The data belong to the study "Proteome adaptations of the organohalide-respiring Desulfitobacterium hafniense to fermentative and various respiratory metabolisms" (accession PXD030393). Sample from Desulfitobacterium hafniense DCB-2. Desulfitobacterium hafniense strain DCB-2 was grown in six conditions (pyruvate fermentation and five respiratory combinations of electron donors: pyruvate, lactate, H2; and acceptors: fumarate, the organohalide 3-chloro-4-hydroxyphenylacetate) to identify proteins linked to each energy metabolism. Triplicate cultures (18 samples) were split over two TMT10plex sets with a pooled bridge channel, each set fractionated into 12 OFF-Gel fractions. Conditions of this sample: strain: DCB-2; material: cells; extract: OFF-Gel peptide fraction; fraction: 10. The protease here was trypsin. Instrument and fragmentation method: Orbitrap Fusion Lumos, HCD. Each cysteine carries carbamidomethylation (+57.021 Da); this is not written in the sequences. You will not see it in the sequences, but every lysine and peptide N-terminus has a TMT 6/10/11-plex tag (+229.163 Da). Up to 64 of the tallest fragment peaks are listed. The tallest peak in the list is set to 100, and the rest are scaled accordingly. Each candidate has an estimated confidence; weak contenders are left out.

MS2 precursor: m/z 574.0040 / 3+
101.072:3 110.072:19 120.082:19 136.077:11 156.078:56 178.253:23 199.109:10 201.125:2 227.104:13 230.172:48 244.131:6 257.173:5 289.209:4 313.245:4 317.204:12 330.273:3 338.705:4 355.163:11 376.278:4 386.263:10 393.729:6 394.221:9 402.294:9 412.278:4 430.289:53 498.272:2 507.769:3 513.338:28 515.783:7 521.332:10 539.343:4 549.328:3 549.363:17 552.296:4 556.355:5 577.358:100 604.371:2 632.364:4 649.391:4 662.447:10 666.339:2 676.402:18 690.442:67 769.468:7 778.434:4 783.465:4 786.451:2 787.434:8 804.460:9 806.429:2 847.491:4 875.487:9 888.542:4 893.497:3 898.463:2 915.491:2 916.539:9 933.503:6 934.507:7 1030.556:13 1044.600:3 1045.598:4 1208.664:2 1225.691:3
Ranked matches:
  SLFLPEQYKH (prob. 0.99)
Modifications: only the fixed ones | Molecular formula: C76[13C]8H128N16[15N]2O20 | Share of listed intensity explained: 84% | Cleavages seen: 9 of 9 | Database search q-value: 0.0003 | Source protein: O-antigen polymerase (Dhaf_4478, B8FWI1) | Location: 185-194 | Species: Desulfitobacterium hafniense | Precursor neutral mass: 1718.990 Da | Peptide ends: one end was not made by the enzyme | Residues whose order the peaks leave open: none
Peak labels:
101.072 3 Imm-Q
110.072 19 Imm-H
120.082 19 Imm-F
136.077 11 Imm-Y
156.078 56 y1
178.253 23 ?
199.109 10 int PE-CO
201.125 2 ?
227.104 13 int PE
230.172 48 tag ion
244.131 6 ?
257.173 5 y2(2+)
289.209 4 a1
313.245 4 ?
317.204 12 b1
330.273 3 ?
338.705 4 y3(2+)
355.163 11 int PEQ
376.278 4 ?
386.263 10 ?
393.729 6 ?
394.221 9 y4-NH3(2+)
402.294 9 a2
412.278 4 b2-H2O
430.289 53 b2
498.272 2 ?
507.769 3 ?
513.338 28 y2
515.783 7 y6(2+)
521.332 10 int YK
539.343 4 ?
549.328 3 ?
549.363 17 a3
552.296 4 ?
556.355 5 ?
577.358 100 b3
604.371 2 ?
632.364 4 ?
649.391 4 int QYK
662.447 10 a4
666.339 2 ?
676.402 18 y3
690.442 67 b4
769.468 7 ?
778.434 4 int EQYK
783.465 4 ?
786.451 2 y4-H2O
787.434 8 y4-NH3
804.460 9 y4
806.429 2 ?
847.491 4 ?
875.487 9 int PEQYK
888.542 4 a6
893.497 3 ?
898.463 2 ?
915.491 2 y5-H2O
916.539 9 b6
933.503 6 y5
934.507 7 y5+i
1030.556 13 y6
1044.600 3 b7
1045.598 4 ?
1208.664 2 ?
1225.691 3 ?